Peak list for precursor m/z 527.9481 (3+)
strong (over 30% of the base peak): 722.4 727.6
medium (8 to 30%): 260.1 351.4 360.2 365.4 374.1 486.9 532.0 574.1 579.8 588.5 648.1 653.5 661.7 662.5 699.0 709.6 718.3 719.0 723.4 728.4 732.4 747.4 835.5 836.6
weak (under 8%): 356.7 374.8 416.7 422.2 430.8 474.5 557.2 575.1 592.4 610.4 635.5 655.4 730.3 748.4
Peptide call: KGSYSSHLSDLFIK
Match confidence: 99%
Elemental formula: C72H112N18O22; Monoisotopic mass: 1580.8199 Da; Error: +1.6 ppm; Share of listed intensity explained: 73%; Cleavages seen: 11 of 13; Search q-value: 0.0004; Protein match: FMN-dependent NADH:quinone oxidoreductase (azoR, Q600K1); Species: Mesomycoplasma hyopneumoniae
Ion assignments: y2 (260.1), b7-18^2 (365.4), b7^2 (374.1), b8^2 (430.8), b9^2 (474.5), y8^2 (486.9), b10^2 (532.0), y10^2 (574.1), b11^2 (588.5), b6-18 (592.4), b6 (610.4), y5 (635.5), y11^2 (655.4), b12^2 (661.7), y12^2 (699.0), b13-18^2 (709.6), b13^2 or y13-18^2 (718.3), y6 (722.4), y6 iso1 (723.4), y13^2 (727.6), b7-17 (730.3), b7 (747.4), b7 iso1 (748.4), y7 (835.5), y7 iso1 (836.6)

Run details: Species listed for the study: Mesomycoplasma hyopneumoniae 232 and Mycoplasma feriruminatoris. The protease here was trypsin. For these measurements the instrument was LTQ Orbitrap Velos and fragmentation was done by CID. Fragment masses are of low resolution, good to about 0.5 m/z.